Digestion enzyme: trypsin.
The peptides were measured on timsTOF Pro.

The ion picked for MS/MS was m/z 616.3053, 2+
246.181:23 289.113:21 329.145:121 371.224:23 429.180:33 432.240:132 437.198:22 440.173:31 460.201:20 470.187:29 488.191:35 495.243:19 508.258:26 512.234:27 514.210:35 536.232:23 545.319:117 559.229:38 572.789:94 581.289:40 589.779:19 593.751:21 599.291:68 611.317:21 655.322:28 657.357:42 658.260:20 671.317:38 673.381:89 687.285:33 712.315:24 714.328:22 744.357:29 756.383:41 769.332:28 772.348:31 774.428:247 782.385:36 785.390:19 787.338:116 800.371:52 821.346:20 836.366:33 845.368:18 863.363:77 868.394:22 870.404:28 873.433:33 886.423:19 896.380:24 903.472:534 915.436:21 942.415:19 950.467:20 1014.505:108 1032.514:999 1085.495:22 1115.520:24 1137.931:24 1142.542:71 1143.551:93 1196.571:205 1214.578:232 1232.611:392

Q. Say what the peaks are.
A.
y2	246.181
y4	432.240
y5	545.319
y6	673.381
y7	774.428
y8	903.472
y9	1032.514
b3	329.145
b5	559.229
b6	687.285
b7	800.371
b10	1085.495
y9-H2O	1014.505
y10-H2O	1142.542
y10-NH3	1143.551
b4-H2O	440.173
internal QEET	488.191

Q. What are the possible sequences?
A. AQEETQLADVK
Estimated confidence: confident
Could also be: none close

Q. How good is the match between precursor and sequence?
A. Theory gives m/z 616.3119; the error is then -10.7 ppm.